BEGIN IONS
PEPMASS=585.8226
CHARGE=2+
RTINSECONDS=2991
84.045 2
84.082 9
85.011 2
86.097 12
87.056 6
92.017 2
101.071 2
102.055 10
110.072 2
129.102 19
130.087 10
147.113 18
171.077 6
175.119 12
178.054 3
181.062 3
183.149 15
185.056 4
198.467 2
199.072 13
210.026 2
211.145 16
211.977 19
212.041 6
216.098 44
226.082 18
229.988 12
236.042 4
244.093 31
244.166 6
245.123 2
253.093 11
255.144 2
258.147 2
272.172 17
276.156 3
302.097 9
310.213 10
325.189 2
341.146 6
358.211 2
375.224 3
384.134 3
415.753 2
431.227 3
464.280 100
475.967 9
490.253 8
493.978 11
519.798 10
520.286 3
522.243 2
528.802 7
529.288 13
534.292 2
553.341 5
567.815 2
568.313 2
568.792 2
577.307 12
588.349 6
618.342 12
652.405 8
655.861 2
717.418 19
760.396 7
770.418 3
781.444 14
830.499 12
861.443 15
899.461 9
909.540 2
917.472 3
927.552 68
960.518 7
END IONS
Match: NEPLVKDVEK
How sure: 0.99
Alternatives: nothing close
Precursor mass error: +1.2 ppm
Explained intensity: 65%
Backbone bonds with an ion: 9 of 9
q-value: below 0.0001
Protein: Osmotically inducible lipoprotein OsmE (osmE, Q9HUT7)
Position in protein: 34-43
Observed mass: 1169.631 Da
Residues whose order the peaks leave open: none
Fragment matches: 84.045 (Imm-E-18), 84.082 (Imm-K-17), 86.097 (Imm-L/I), 87.056 (a1), 102.055 (Imm-E), 129.102 (y1-18), 130.087 (y1-17), 147.113 (y1), 183.149 (int(PL-28)), 211.145 (int(PL)), 216.098 (a2), 226.082 (b2-18), 244.093 (b2), 258.147 (y2-18), 276.156 (y2), 310.213 (int(PLV)), 341.146 (b3), 375.224 (y3), 415.753 (y7^2), 464.280 (y8^2), 490.253 (y4), 519.798 (y9-18^2), 520.286 (y9-17^2), 528.802 (y9^2), 577.307 (precursor-17^2), 618.342 (y5), 652.405 (int(PLVKDV)), 717.418 (y6), 830.499 (y7), 909.540 (y8-18), 927.552 (y8)

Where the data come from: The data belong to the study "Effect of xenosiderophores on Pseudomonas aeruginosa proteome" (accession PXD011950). The sample was taken from Pseudomonas aeruginosa PAO1. The study asks how Pseudomonas aeruginosa changes its proteome when it senses siderophores made by other microbes (xenosiderophores). PAO1 was grown under iron starvation with or without different xenosiderophores, and cell lysates were analysed by shotgun proteomics in biological triplicates. Conditions of this sample: strain: PAO1; material: cell lysate; medium: iron-starvation medium. The proteins had been digested by trypsin. MS instrument: Q Exactive.